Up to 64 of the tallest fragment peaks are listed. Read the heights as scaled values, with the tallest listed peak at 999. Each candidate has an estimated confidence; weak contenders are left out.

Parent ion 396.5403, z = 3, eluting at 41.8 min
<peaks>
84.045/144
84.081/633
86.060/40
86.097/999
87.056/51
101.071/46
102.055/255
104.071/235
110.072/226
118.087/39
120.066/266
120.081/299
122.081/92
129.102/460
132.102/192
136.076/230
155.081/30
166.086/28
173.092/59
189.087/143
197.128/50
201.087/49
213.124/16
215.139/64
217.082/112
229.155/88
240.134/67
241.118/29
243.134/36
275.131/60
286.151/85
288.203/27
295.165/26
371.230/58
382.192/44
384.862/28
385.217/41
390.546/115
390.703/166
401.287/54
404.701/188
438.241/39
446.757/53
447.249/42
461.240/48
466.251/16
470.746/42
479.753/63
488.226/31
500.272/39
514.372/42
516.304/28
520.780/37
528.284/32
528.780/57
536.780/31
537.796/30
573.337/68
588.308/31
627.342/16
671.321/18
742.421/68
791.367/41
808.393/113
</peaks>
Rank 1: KEIENGHIFT
Certainty: 0.99
Modified residues: none
Formula: C53H82N14O17
Calculated mass: 1186.5982 Da
Mass error: +0.7 ppm
Bond coverage: 5 of 9
Species: Homo sapiens
Neutral mass: 1186.599 Da
Order taken from the database: K1-I3, N5-H7
Labelled peaks: y(1) +T (120.066), b(3) +KEI (371.230), b(4) +E (500.272), b(7) +NGH (808.393), b(7)++ (404.701), b(8)++ +I (461.240), y(1)-H2O (102.055), y(6)-NH3 (671.321), b(2)-H2O (240.134), b(2)-NH3 (241.118), b(7)-NH3 (791.367), imm E-H2O (84.045), imm K-NH3 (84.081), imm L/I (86.097), imm N (87.056), imm H (110.072), imm F (120.081)

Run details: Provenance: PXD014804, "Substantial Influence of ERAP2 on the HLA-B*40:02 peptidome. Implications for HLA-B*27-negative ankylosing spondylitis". The sample analysed here came from Homo sapiens. Sample conditions: strain: HMy2.C1R transfected with HLA-B*40:02; material: B lymphoblastoid cells; extract: HLA class I-bound peptides (W6/32 immunoaffinity, acid elution). Enzyme: none (no digestion step). The instrument was Q Exactive, and the fragmentation method was HCD.